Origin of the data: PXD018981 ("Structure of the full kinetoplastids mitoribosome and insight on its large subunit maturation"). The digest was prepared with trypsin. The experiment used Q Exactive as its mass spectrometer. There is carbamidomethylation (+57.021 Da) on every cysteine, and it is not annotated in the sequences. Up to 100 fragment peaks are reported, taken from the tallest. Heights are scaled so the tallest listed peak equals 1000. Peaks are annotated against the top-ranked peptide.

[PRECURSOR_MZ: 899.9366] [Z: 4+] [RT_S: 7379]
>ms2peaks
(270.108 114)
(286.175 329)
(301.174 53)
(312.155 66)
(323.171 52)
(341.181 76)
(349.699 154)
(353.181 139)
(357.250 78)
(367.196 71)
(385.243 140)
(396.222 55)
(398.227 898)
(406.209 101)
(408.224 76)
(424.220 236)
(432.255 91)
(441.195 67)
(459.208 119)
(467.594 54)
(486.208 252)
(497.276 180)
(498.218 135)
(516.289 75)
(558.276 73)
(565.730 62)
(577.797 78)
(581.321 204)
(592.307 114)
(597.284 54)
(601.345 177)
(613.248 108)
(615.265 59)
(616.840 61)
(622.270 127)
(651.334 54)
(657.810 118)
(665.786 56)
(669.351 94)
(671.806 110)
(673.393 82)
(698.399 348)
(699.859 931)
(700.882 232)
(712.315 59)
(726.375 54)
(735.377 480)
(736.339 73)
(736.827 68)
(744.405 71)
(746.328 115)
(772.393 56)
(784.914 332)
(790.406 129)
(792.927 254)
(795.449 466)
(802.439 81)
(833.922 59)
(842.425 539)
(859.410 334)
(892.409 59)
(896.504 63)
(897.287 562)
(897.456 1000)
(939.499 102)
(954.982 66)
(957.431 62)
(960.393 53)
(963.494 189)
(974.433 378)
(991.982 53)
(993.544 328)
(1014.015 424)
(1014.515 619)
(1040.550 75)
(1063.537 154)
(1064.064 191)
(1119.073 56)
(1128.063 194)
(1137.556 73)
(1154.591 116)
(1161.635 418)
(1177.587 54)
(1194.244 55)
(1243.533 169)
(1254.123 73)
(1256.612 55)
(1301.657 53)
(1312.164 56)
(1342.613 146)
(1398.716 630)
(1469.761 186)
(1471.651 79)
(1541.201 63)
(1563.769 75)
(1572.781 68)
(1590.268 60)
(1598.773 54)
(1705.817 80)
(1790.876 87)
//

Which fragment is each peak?
ion	m/z
y3	432.255
y5	673.393
y6	802.439
y7	939.499
y8	1040.550
y9	1154.591
y9(2+)	577.797
y10	1301.657
y10(2+)	651.334
y11	1398.716
y11(2+)	699.859
y12	1469.761
y12(2+)	735.377
y13(2+)	784.914
y14(2+)	842.425
y16(2+)	963.494
y17(2+)	1014.015
y18(2+)	1063.537
y19(2+)	1128.063
y20(2+)	1177.587
y23(2+)	1312.164
b4	486.208
b6	746.328
b7	859.410
b8	974.433
b11	1243.533
b11(2+)	622.270
b12	1342.613
b12(2+)	671.806
b13	1471.651
b13(2+)	736.339
y9-17	1137.556
y12-18(2+)	726.375
y14-17(2+)	833.922
y16-17(2+)	954.982
y19-18(2+)	1119.073
int(PDG)	270.108
int(IDPD)	441.195
int(EVTE)	459.208
int(PDGVE)	498.218
int(PDGVEV)	597.284
y17(2+) 13C	1014.515

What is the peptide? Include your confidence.
FSHNPYIDPDGVEVTELDVAPFNTHEQIKER
Est. probability: 99%

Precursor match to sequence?
Against the calculated m/z of 899.9378, the error is -1.3 ppm.

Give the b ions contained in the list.
b4, b6, b7, b8, b11, b12 and b13.

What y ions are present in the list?
y3, y5, y6, y7, y8, y9, y10, y11, y12, y13, y14, y16, y17, y18, y19, y20 and y23.